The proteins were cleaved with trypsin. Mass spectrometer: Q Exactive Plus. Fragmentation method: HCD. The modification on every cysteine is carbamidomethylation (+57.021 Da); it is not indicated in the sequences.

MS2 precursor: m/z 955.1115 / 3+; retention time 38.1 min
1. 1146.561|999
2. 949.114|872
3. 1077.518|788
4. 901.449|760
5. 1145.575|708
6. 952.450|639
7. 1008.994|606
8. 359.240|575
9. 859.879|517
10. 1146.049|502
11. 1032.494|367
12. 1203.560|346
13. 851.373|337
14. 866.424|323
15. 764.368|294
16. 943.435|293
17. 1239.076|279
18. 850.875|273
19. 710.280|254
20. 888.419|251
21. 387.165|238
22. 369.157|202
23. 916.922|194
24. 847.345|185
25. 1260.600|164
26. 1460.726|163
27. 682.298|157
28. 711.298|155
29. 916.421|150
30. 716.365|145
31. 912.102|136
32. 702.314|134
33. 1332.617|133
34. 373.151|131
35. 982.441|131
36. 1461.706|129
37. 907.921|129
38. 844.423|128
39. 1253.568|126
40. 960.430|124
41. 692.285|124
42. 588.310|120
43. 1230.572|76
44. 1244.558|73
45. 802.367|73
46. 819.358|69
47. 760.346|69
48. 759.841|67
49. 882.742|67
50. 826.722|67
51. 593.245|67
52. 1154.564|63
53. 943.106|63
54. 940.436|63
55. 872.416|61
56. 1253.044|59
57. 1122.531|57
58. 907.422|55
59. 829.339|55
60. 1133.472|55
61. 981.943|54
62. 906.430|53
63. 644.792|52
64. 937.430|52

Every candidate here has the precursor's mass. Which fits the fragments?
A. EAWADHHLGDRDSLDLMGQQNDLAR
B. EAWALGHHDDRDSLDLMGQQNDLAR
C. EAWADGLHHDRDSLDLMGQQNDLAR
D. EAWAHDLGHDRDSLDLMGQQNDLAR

Choice A, EAWADHHLGDRDSLDLMGQQNDLAR. The b and y ion matches total 27 for A, 20 for B, 21 for C and 22 for D.

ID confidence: 0.99
Fragment matches:
- 359.24: y3
- 369.16: b3-H2O
- 373.15: internal WAD
- 387.17: b3
- 588.31: y5
- 644.79: b11²⁺
- 682.30: a6
- 692.29: b6-H2O
- 702.31: b12²⁺
- 710.28: b6
- 716.37: y6
- 802.37: b14²⁺
- 819.36: a7
- 829.34: b7-H2O
- 844.42: y7
- 847.35: b7
- 850.88: b15-H2O²⁺
- 851.37: b15-NH3²⁺
- 859.88: b15²⁺
- 866.42: y15²⁺
- 888.42: y23³⁺
- 901.45: y8
- 907.42: b16-H2O²⁺
- 907.92: b16-NH3²⁺
- 912.10: y24³⁺
- 916.42: b16²⁺
- 916.92: b16²⁺+i
- 943.44: y17-H2O²⁺
- 949.11: precursor-H2O³⁺
- 952.45: y17²⁺
- 960.43: b8
- 981.94: b17²⁺
- 1008.99: y18²⁺
- 1032.49: y9
- 1077.52: y19²⁺
- 1145.58: y10
- 1146.05: y20²⁺
- 1146.56: y20²⁺+i
- 1203.56: y21²⁺
- 1230.57: y22-NH3²⁺
- 1239.08: y22²⁺
- 1253.04: b22²⁺
- 1260.60: y11
- 1460.73: y13